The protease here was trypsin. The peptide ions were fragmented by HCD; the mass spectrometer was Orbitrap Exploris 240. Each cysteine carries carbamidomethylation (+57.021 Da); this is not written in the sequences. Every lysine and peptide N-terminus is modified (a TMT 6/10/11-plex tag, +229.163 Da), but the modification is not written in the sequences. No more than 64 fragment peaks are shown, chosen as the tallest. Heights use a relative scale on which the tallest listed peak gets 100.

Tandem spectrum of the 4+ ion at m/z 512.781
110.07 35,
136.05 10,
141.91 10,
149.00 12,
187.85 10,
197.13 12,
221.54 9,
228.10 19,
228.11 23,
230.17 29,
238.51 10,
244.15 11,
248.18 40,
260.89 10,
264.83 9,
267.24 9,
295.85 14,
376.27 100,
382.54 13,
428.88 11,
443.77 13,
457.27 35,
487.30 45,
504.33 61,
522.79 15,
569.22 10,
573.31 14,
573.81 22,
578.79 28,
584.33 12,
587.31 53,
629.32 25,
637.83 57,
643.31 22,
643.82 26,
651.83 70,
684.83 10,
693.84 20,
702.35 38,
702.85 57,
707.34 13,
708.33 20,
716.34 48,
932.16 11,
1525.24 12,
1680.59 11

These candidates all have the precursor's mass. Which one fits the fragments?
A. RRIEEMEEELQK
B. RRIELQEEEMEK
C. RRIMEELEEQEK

Which one? A, RRIEEMEEELQK. For the b and y ions, the match counts are 7 for A, 1 for B and 2 for C.

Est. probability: 0.99
Peak identities: 376.27 [y1], 504.33 [y2], 457.27 [b5²⁺], 522.79 [b6²⁺], 587.31 [b7²⁺], 651.83 [b8²⁺], 716.34 [b9²⁺], 487.30 [y2-NH3], 244.15 [y2-NH3²⁺], 578.79 [b7-NH3²⁺], 643.31 [b8-NH3²⁺], 707.34 [b9-H2O²⁺], 230.17 [tag ion], 643.82 [b8-NH3²⁺ M+1]